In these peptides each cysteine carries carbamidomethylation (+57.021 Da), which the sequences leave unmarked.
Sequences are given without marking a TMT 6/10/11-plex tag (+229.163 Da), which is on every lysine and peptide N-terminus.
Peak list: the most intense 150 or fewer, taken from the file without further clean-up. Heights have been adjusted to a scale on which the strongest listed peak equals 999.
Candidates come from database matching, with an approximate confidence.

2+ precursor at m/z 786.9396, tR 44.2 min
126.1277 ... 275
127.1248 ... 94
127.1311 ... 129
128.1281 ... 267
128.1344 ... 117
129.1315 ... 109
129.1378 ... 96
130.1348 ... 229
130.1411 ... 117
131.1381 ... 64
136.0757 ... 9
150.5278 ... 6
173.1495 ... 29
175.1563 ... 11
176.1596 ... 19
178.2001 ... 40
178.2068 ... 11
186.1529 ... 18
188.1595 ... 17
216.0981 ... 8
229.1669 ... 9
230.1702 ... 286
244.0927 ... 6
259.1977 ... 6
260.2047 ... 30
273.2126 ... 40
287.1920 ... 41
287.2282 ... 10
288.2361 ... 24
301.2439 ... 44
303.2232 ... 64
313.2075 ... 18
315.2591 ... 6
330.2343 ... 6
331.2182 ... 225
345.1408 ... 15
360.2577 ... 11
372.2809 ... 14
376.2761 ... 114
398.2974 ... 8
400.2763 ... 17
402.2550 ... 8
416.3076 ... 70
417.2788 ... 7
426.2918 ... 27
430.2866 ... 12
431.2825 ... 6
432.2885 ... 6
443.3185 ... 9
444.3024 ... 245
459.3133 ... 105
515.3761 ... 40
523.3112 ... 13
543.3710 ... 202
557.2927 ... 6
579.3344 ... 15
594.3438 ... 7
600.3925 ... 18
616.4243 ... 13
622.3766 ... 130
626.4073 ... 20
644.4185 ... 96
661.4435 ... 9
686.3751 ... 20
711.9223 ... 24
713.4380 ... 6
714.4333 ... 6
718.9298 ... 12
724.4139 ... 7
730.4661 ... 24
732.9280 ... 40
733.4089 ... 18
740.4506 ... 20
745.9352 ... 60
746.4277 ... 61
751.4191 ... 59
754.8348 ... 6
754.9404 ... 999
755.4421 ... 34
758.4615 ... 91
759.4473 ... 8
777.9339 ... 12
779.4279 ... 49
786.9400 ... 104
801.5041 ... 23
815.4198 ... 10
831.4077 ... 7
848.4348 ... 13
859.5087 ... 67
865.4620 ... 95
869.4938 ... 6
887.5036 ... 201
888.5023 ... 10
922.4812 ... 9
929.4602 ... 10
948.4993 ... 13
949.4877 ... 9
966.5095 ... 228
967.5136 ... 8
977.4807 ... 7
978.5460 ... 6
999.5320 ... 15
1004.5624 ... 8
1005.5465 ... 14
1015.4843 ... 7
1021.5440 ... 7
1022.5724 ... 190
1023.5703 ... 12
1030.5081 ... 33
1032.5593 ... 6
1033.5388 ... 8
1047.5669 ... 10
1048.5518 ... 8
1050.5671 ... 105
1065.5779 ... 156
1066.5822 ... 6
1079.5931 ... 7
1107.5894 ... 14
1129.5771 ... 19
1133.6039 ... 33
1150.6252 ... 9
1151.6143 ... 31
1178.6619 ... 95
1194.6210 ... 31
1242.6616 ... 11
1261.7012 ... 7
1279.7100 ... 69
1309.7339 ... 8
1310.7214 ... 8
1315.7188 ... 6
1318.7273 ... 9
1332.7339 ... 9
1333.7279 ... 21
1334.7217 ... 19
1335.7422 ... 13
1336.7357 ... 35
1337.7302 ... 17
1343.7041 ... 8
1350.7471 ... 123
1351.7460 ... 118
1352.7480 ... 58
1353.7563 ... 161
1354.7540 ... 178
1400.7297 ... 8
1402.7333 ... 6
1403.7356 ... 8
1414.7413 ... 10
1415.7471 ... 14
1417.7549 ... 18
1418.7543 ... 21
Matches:
1. TIVTNEYM(ox)K - 0.99
Mods: oxidation on M8 | Formula: C64[13C]8H119N13[15N]2O21S | Precursor error: +0.7 ppm | Matched intensity: 74% | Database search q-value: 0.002 | Protein match: Phosphatidylinositol transfer protein beta isoform (Pitpnb, P53811) | Location: 96-104 | Observed mass: 1571.865 Da
Assigned peaks:
| m/z | ion |
|---|---|
| 376.2761 | y1 |
| 523.3112 | y2 |
| 686.3751 | y3 |
| 815.4198 | y4 |
| 929.4602 | y5 |
| 1030.5081 | y6 |
| 1129.5771 | y7 |
| 1242.6616 | y8 |
| 331.2182 | b1 |
| 444.3024 | b2 |
| 543.3710 | b3 |
| 644.4185 | b4 |
| 758.4615 | b5 |
| 887.5036 | b6 |
| 1050.5671 | b7 |
| 459.3133 | y2-64 |
| 622.3766 | y3-64 |
| 751.4191 | y4-64 |
| 865.4620 | y5-64 |
| 966.5095 | y6-64 |
| 1065.5779 | y7-64 |
| 1178.6619 | y8-64 |
| 426.2918 | b2-18 |
| 626.4073 | b4-18 |
| 740.4506 | b5-18 |
| 869.4938 | b6-18 |
| 1032.5593 | b7-18 |
| 1033.5388 | b7-17 |
| 1133.6039 | b8-64 |
| 303.2232 | a1 |
| 416.3076 | a2 |
| 515.3761 | a3 |
| 616.4243 | a4 |
| 730.4661 | a5 |
| 859.5087 | a6 |
| 1022.5724 | a7 |
| 754.9404 | prec-64^2+ |
| 777.9339 | prec-18^2+ |
| 786.9400 | prec^2+ |
| 345.1408 | internal TNE |
| 136.0757 | Imm-Y |
| 230.1702 | cleaved tag |
| 126.1277 | reporter |
| 127.1248 | reporter |
| 127.1311 | reporter |
| 128.1281 | reporter |
| 128.1344 | reporter |
| 129.1315 | reporter |
| 129.1378 | reporter |
| 130.1348 | reporter |
| 130.1411 | reporter |
| 131.1381 | reporter |
| 755.4421 | prec-64^2+ isotope |
| 888.5023 | b6 isotope |
| 967.5136 | y6-64 isotope |
| 1023.5703 | a7 isotope |
| 1066.5822 | y7-64 isotope |

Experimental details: Origin (species): Mus musculus. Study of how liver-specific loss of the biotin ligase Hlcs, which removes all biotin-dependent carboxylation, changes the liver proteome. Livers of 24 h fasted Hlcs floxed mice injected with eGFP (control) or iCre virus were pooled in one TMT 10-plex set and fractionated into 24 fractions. Sample details: run type: fraction series; material: liver; genotype: Hlcs floxed; time: 24 h fasted; tmt mix: eGFP-injected control and iCre-injected Hlcs liver knockout; fraction: 5. The peptides come from proteins digested with trypsin. Acquired on Orbitrap Fusion Lumos with HCD.